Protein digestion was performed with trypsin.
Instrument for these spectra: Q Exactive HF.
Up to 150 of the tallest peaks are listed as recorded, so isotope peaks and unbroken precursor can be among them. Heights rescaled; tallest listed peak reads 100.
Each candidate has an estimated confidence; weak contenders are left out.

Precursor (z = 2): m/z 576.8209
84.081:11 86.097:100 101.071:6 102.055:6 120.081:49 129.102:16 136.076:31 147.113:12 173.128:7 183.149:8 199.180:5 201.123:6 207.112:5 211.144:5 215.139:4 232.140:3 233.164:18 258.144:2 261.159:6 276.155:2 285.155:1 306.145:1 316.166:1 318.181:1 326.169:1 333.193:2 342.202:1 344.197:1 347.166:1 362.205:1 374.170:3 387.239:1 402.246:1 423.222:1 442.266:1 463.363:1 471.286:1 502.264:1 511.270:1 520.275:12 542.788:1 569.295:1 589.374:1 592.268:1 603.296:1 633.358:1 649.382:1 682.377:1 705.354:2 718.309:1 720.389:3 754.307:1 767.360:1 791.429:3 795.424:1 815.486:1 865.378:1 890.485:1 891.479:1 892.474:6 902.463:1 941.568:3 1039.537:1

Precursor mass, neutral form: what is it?
Result 1151.627 Da; calc: (m/z − 1.00728) × 2.

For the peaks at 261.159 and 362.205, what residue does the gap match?
A residue mass of 101.048, that of threonine (T), matches the observed gap of 101.046.

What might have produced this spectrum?
LFTASLPFEK
Assignment confidence: 0.99
Alternatives: n/a

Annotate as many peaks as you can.
86.097 (Imm-L/I); 120.081 (Imm-F); 233.164 (a2+); 129.102 (y1-H2O+); 520.275 (b5+); 147.113 (y1+); 84.081 (Imm-K-NH3); 183.149 (int LP-CO); 173.128 (int SL-CO); 102.055 (Imm-E); 261.159 (b2+); 892.474 (y8+); 201.123 (int SL); 211.144 (int LP); 720.389 (y6+); 374.170 (int PFE); 791.429 (y7+); 258.144 (y2-H2O+); 276.155 (y2+); 502.264 (b5-H2O+); 633.358 (b6+); 511.270 (y9-H2O++); 344.197 (b3-H2O+); 423.222 (y3+); 362.205 (b3+); 1039.537 (y9+)

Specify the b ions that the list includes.
b2, b3, b5 and b6.

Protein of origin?
ITGAD protein (ITGAD, A6QQ97), residues 762 to 771 (shared; other genes: 1).

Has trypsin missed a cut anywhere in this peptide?
Zero.